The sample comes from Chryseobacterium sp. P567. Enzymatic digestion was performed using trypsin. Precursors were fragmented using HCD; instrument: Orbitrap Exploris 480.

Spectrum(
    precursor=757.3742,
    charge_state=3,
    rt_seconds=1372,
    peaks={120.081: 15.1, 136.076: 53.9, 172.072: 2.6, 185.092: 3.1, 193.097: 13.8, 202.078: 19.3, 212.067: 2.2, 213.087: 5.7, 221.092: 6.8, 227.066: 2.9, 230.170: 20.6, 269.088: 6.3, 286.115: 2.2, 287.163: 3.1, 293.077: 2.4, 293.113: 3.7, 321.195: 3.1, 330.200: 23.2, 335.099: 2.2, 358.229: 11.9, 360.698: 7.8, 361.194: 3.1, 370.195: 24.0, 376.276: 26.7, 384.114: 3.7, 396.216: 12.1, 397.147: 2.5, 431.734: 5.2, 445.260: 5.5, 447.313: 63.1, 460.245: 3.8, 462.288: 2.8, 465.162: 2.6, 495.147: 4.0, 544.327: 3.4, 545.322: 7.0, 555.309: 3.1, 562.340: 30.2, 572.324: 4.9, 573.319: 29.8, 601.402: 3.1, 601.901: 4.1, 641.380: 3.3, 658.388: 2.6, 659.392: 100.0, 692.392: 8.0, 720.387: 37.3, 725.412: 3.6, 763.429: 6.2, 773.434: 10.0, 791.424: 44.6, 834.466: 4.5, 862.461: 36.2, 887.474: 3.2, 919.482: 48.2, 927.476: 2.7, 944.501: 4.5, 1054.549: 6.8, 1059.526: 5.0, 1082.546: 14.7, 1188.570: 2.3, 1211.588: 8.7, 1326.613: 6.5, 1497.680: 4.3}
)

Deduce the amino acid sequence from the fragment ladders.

The neutral mass is 2269.101 Da for the 3+ precursor at m/z 757.3742.

The y ladder begins at 19.018 (water plus a proton) and is read from the C-terminus:
y1 376.276: +357.258 = K(+229.16)
y2 447.313: +71.037 = A
y3 562.340: +115.027 = D
y4 659.392: +97.052 = P
y5 773.434: +114.042 = N
y6 887.474: +114.040 = N
y7 944.501: +57.027 = G
y8 1059.526: +115.025 = D
y9 1188.570: +129.044 = E
Step from the last y ion to MH+: 1081.54 = a gap (residues unknown)

Start at 1.007 (a proton) and follow the b series from the N-terminus:
b1 358.229: +357.222 = Q with the terminal +229.16
b2 445.260: +87.031 = S
b3 573.319: +128.059 = Q
b4 720.387: +147.068 = F
b5 791.424: +71.037 = A
b6 862.461: +71.037 = A
b7 919.482: +57.021 = G
b8 1082.546: +163.064 = Y
b9 1211.588: +129.042 = E
b10 1326.613: +115.025 = D
b12 1497.680: +171.067 = maybe G + N; order not shown

The assignment is [+229.1629]-QSQFAAGYEDGNNPDAK[+229.1629], and calculation gives its mass as 2269.102 Da.

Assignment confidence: 0.99
What each peak is: y4 (659.392), y2 (447.313), Imm-Y (136.076), b7 (919.482), b5 (791.424), b4 (720.387), b6 (862.461), y3 (562.340), b3 (573.319), y1 (376.276), y4++ (330.200), cleaved tag (230.170), Imm-F (120.081), b8 (1082.546), int GY-CO (193.097), b1 (358.229), y5 (773.434), b9 (1211.588), a4 (692.392), a3 (545.322), int GY (221.092), a8 (1054.549), b10 (1326.613), a5 (763.429), int PD (213.087), b2 (445.260), y8 (1059.526), a6 (834.466), y7 (944.501), b12 (1497.680), int YE (293.113), y3-H2O (544.327), y4-H2O (641.380), y6 (887.474), b3-H2O (555.309), int PD-CO (185.092), y4-H2O++ (321.195), y7-NH3 (927.476), int GYED (465.162), int GN (172.072), y9 (1188.570), int GNN (286.115)